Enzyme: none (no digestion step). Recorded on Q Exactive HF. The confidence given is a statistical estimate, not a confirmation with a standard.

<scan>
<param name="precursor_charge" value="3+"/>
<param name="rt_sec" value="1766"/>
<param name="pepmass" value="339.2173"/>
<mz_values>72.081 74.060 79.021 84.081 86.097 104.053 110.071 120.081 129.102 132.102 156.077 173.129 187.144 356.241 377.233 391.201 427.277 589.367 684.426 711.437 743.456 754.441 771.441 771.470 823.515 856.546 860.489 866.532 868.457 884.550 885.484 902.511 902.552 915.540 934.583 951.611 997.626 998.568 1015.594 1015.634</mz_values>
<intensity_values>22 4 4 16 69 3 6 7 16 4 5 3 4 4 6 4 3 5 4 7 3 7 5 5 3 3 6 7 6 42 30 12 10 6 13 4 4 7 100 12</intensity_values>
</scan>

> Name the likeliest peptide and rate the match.
RAKATRISI - very high, 99%

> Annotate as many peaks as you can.
74.060 -> Imm-T, 84.081 -> Imm-K-NH3, 86.097 -> Imm-L/I, 132.102 -> y1, 356.241 -> b3, 427.277 -> b4, 589.367 -> y5, 684.426 -> b6, 771.470 -> y7-NH3, 856.546 -> a8, 866.532 -> b8-H2O, 884.550 -> b8, 1015.634 -> precursor

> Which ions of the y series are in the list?
y1 and y5.